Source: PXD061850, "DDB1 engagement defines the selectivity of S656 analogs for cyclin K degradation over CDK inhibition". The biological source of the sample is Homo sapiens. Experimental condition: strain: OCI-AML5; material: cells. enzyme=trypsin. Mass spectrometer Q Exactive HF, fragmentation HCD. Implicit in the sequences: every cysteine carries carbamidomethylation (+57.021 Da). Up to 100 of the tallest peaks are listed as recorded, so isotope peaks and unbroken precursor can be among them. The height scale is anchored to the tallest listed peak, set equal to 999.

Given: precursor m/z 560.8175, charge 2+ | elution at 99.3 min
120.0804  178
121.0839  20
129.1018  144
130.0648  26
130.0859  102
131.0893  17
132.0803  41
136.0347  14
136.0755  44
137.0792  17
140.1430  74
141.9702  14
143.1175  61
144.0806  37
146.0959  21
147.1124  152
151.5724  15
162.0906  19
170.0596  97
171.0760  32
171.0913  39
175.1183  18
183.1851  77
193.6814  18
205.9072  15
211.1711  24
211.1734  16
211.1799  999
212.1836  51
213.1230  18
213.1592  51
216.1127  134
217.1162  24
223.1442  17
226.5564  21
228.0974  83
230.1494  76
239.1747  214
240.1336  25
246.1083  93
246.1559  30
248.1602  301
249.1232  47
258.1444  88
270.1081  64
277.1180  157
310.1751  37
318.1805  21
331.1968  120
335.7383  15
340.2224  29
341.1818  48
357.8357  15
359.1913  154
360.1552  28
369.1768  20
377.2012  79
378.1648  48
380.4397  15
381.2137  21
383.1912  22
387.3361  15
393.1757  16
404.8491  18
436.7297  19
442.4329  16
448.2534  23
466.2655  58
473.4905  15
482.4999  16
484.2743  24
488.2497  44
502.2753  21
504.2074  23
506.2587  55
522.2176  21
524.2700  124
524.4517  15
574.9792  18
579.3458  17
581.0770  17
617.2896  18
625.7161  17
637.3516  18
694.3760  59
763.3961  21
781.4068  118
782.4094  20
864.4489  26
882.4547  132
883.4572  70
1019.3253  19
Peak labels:
immonium F: 120.0804
immonium F 13C: 121.0839
y1-H2O: 129.1018
y1-NH3: 130.0859
y1-NH3 13C: 131.0893
y1: 147.1124
a2: 211.1799
a2 13C: 212.1836
internal TSG-H2O: 228.0974
y2-H2O: 230.1494
b2: 239.1747
internal SGI-H2O: 240.1336
internal TSG: 246.1083
y2: 248.1602
internal FE-CO: 249.1232
internal SGI: 258.1444
internal FE: 277.1180
y5-H2O^2: 310.1751
internal GIF: 318.1805
b3: 340.2224
y3-H2O: 359.1913
internal FET-H2O: 360.1552
y3: 377.2012
internal FET: 378.1648
b5-H2O: 466.2655
b5: 484.2743
y4-H2O: 506.2587
y4: 524.2700
b6-H2O: 579.3458
y5: 637.3516
y6: 694.3760
y7-H2O: 763.3961
y7: 781.4068
y7 13C: 782.4094
y8-H2O: 864.4489
y8: 882.4547
y8 13C: 883.4572
Potential peptides:
1) [+26.0157]-VLTSGIFETK: 85%
PTMs: an acetaldehyde adduct on the N-terminus; Monoisotopic mass: 1119.6176 Da; Matched intensity: 70%; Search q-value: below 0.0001; Protein: Guanine nucleotide-binding protein G(s) subunit alpha isoforms short (GNAS, P63092); Measured neutral mass: 1119.620 Da; Order not fixed by the main ion series: V1-L2